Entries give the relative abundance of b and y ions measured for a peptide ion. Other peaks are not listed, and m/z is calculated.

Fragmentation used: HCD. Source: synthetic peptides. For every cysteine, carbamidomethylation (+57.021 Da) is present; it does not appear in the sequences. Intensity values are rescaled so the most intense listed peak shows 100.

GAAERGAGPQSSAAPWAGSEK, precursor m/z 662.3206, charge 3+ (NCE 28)
m=129.066 h=7 <b2>
m=384.193 h=10 <b9++>
m=387.693 h=27 <y7++>
m=420.209 h=7 <y4>
m=423.211 h=8 <y8++>
m=448.223 h=17 <b10++>
m=485.247 h=6 <b5>
m=491.246 h=9 <y5>
m=491.739 h=13 <b11++>
m=535.255 h=10 <b12++>
m=570.773 h=14 <b13++>
m=606.292 h=9 <b14++>
m=613.305 h=15 <b7>
m=658.318 h=11 <y13++>
m=670.327 h=20 <b8>
m=677.325 h=7 <y6>
m=767.379 h=7 <b9>
m=774.378 h=100 <y7>
m=845.415 h=40 <y8>
m=895.438 h=12 <b10>
m=916.452 h=29 <y9>
m=1003.484 h=13 <y10>
m=1090.516 h=20 <y11>
m=1211.576 h=8 <b14>

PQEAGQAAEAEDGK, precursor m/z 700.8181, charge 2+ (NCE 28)
m=147.113 h=5 <y1>
m=204.134 h=36 <y2>
m=226.119 h=100 <b2>
m=319.161 h=25 <y3>
m=355.161 h=62 <b3>
m=426.198 h=37 <b4>
m=448.204 h=7 <y4>
m=519.241 h=27 <y5>
m=611.278 h=14 <b6>
m=648.284 h=18 <y6>
m=652.292 h=21 <y13++>
m=682.315 h=12 <b7>
m=719.321 h=30 <y7>
m=753.353 h=8 <b8>
m=790.358 h=37 <y8>
m=882.395 h=10 <b9>
m=918.416 h=8 <y9>
m=975.438 h=52 <y10>
m=1046.475 h=53 <y11>
m=1082.475 h=10 <b11>
m=1175.517 h=98 <y12>
m=1197.502 h=19 <b12>
m=1303.576 h=9 <y13>

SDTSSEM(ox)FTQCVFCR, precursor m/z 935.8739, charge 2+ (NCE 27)
m=175.119 h=19 <y1>
m=203.066 h=3 <b2>
m=304.114 h=13 <b3>
m=335.150 h=42 <y2>
m=391.146 h=3 <b4>
m=478.178 h=2 <b5>
m=482.218 h=100 <y3>
m=581.286 h=30 <y4>
m=607.221 h=10 <b6>
m=632.767 h=3 <y9++>
m=740.805 h=9 <y11++>
m=741.317 h=72 <y5>
m=754.256 h=20 <b7>
m=784.321 h=11 <y12++>
m=834.844 h=15 <y13++>
m=869.376 h=60 <y6>
m=901.324 h=16 <b8>
m=970.423 h=87 <y7>
m=1002.372 h=11 <b9>
m=1117.492 h=65 <y8>
m=1130.431 h=7 <b10>
m=1264.527 h=39 <y9>
m=1389.530 h=3 <b12>
m=1393.570 h=12 <y10>
m=1480.602 h=12 <y11>
m=1567.634 h=2 <y12>

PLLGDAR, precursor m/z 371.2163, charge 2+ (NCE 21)
m=175.119 h=2 <y1>
m=211.144 h=47 <b2>
m=246.156 h=40 <y2>
m=266.148 h=1 <y5++>
m=322.690 h=1 <y6++>
m=324.228 h=8 <b3>
m=361.183 h=2 <y3>
m=381.250 h=1 <b4>
m=418.204 h=26 <y4>
m=496.277 h=15 <b5>
m=531.289 h=100 <y5>
m=644.373 h=31 <y6>

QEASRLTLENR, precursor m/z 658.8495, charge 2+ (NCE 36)
m=175.119 h=72 <y1>
m=258.108 h=18 <b2>
m=289.162 h=100 <y2>
m=329.146 h=8 <b3>
m=418.204 h=19 <y3>
m=530.299 h=52 <y9++>
m=531.289 h=18 <y4>
m=572.279 h=13 <b5>
m=594.820 h=4 <y10++>
m=632.336 h=42 <y5>
m=685.363 h=3 <b6>
m=745.420 h=36 <y6>
m=786.410 h=4 <b7>
m=899.495 h=9 <b8>
m=1028.537 h=52 <b9>
m=1142.580 h=18 <b10>

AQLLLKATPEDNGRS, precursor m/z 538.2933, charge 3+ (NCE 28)
m=106.050 h=1 <y1>
m=200.103 h=59 <b2>
m=274.625 h=1 <y5++>
m=313.187 h=16 <b3>
m=319.172 h=2 <y3>
m=334.229 h=1 <b6++>
m=369.747 h=1 <b7++>
m=387.672 h=34 <y7++>
m=420.271 h=1 <b8++>
m=426.271 h=2 <b4>
m=433.215 h=8 <y4>
m=438.196 h=3 <y8++>
m=537.762 h=19 <y10++>
m=548.242 h=9 <y5>
m=594.304 h=24 <y11++>
m=650.846 h=35 <y12++>
m=667.450 h=1 <b6>
m=677.285 h=6 <y6>
m=707.388 h=100 <y13++>
m=738.487 h=3 <b7>
m=754.415 h=1 <b14++>
m=771.418 h=1 <y14++>
m=774.338 h=29 <y7>
m=839.535 h=5 <b8>
m=875.385 h=8 <y8>
m=946.422 h=11 <y9>
m=1074.517 h=3 <y10>
m=1187.601 h=1 <y11>

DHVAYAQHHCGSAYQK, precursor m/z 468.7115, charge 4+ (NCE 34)
m=127.050 h=1 <b2++>
m=147.113 h=31 <y1>
m=219.621 h=3 <y3++>
m=253.093 h=100 <b2>
m=255.140 h=3 <y4++>
m=275.171 h=14 <y2>
m=298.656 h=2 <y5++>
m=329.153 h=2 <b6++>
m=352.162 h=54 <b3>
m=353.830 h=2 <b9+++>
m=363.163 h=5 <y9+++>
m=405.849 h=1 <y10+++>
m=407.174 h=12 <b10+++>
m=407.182 h=12 <y7++>
m=423.199 h=63 <b4>
m=426.181 h=10 <b11+++>
m=429.528 h=5 <y11+++>
m=438.235 h=25 <y3>
m=455.191 h=12 <b12+++>
m=461.712 h=3 <b8++>
m=475.711 h=13 <y8++>
m=478.870 h=4 <b13+++>
m=483.882 h=7 <y12+++>
m=507.561 h=6 <y13+++>
m=509.272 h=20 <y4>
m=530.241 h=9 <b9++>
m=533.225 h=1 <b14+++>
m=540.584 h=4 <y14+++>
m=544.241 h=30 <y9++>
m=586.262 h=26 <b5>
m=586.271 h=26 <y15+++>
m=596.304 h=12 <y5>
m=608.270 h=3 <y10++>
m=610.257 h=3 <b10++>
m=638.767 h=5 <b11++>
m=643.788 h=19 <y11++>
m=653.325 h=11 <y6>
m=657.299 h=9 <b6>
m=682.283 h=11 <b12++>
m=717.802 h=14 <b13++>
m=725.320 h=11 <y12++>
m=760.839 h=8 <y13++>
m=785.358 h=8 <b7>
m=799.334 h=3 <b14++>
m=813.356 h=8 <y7>
m=922.417 h=3 <b8>
m=950.415 h=6 <y8>
m=1087.474 h=1 <y9>

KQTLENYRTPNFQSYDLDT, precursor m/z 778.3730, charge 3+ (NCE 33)
m=120.066 h=100 <y1>
m=235.092 h=89 <y2>
m=257.161 h=26 <b2>
m=348.177 h=5 <y3>
m=358.208 h=11 <b3>
m=463.203 h=3 <y4>
m=471.293 h=12 <b4>
m=517.275 h=18 <b8++>
m=567.799 h=12 <b9++>
m=600.335 h=13 <b5>
m=616.325 h=4 <b10++>
m=673.347 h=73 <b11++>
m=714.378 h=9 <b6>
m=746.881 h=50 <b12++>
m=810.910 h=66 <b13++>
m=854.426 h=33 <b14++>
m=877.441 h=8 <b7>
m=935.958 h=5 <b15++>
m=993.471 h=87 <b16++>
m=1033.542 h=6 <b8>
m=1050.013 h=6 <b17++>
m=1107.527 h=8 <b18++>
m=1134.590 h=8 <b9>

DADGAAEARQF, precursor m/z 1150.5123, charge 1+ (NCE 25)
m=501.194 h=2 <b6>
m=521.283 h=21 <y4>
m=630.237 h=3 <b7>
m=650.326 h=1 <y5>
m=701.274 h=2 <b8>
m=849.421 h=100 <y8>
m=857.375 h=7 <b9>
m=964.448 h=8 <y9>
m=985.433 h=5 <b10>
m=1035.485 h=51 <y10>

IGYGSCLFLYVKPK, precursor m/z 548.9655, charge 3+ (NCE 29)
m=147.113 h=14 <y1>
m=171.113 h=24 <b2>
m=244.166 h=28 <y2>
m=317.700 h=5 <y5++>
m=372.261 h=16 <y3>
m=374.242 h=5 <y6++>
m=471.329 h=14 <y4>
m=584.333 h=9 <y9++>
m=627.849 h=7 <y10++>
m=634.392 h=32 <y5>
m=638.260 h=5 <b6>
m=656.360 h=36 <y11++>
m=737.892 h=45 <y12++>
m=747.476 h=25 <y6>
m=751.344 h=9 <b7>
m=766.403 h=100 <y13++>
m=894.545 h=19 <y7>
m=898.413 h=6 <b8>
m=1007.629 h=4 <y8>
m=1167.659 h=4 <y9>

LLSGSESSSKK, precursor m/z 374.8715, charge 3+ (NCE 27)
m=147.113 h=39 <y1>
m=227.175 h=20 <b2>
m=268.656 h=4 <y5++>
m=275.208 h=8 <y2>
m=362.240 h=8 <y3>
m=376.693 h=19 <y7++>
m=405.204 h=27 <y8++>
m=448.720 h=100 <y9++>
m=449.272 h=10 <y4>
m=505.262 h=25 <y10++>
m=536.304 h=40 <y5>
m=665.346 h=20 <y6>
m=752.378 h=31 <y7>
m=809.400 h=27 <y8>
m=896.432 h=14 <y9>

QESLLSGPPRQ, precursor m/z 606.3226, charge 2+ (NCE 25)
m=147.076 h=2 <y1>
m=258.108 h=17 <b2>
m=303.178 h=2 <y2>
m=345.140 h=7 <b3>
m=377.714 h=2 <y7++>
m=400.230 h=3 <y3>
m=458.225 h=9 <b4>
m=477.772 h=1 <y9++>
m=497.283 h=33 <y4>
m=533.288 h=3 <b10++>
m=554.305 h=61 <y5>
m=571.309 h=8 <b5>
m=641.337 h=100 <y6>
m=658.341 h=3 <b6>
m=715.362 h=3 <b7>
m=754.421 h=36 <y7>
m=812.415 h=1 <b8>
m=867.505 h=9 <y8>
m=954.537 h=30 <y9>
m=1065.569 h=1 <b10>
m=1083.579 h=2 <y10>

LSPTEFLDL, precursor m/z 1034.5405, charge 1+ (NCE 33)
m=201.123 h=22 <b2>
m=247.129 h=33 <y2>
m=298.176 h=19 <b3>
m=528.266 h=52 <b5>
m=675.335 h=100 <b6>
m=788.419 h=32 <b7>
m=834.424 h=69 <y7>